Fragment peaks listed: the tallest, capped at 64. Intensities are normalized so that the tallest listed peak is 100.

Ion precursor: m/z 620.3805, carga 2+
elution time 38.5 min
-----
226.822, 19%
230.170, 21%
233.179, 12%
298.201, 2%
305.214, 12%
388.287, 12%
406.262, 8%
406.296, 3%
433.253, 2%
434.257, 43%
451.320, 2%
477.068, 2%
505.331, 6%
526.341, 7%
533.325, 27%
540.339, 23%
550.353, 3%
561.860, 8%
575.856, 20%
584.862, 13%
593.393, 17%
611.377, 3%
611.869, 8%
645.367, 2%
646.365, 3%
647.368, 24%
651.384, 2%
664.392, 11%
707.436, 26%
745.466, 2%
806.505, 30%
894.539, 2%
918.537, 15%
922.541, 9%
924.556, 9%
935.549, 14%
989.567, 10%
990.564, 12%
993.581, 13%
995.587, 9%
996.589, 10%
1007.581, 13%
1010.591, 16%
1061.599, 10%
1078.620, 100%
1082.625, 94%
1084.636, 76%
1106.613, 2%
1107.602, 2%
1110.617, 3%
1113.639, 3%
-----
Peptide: [+304.2071]-EAAAAAK[+304.2071] - 75%
Explained peaks: {"y1": 451.320, "y3": 593.393, "y6": 806.505, "b1": 434.257, "b4": 647.368, "y2-NH3": 505.331, "a1": 406.262, "precursor-H2O^2+": 611.377, "precursor-NH3^2+": 611.869, "cleaved tag": 305.214}

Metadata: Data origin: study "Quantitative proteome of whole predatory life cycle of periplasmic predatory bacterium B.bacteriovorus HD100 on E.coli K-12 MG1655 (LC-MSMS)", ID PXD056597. Organism(s): Bdellovibrio bacteriovorus HD100. Conditions of this sample: strain: HD100 and K-12 MG1655; material: cell pellet; genotype: wild type; medium: Ca/HEPES buffer. Digestion of the proteins employed trypsin. The instrument was Orbitrap Fusion Lumos.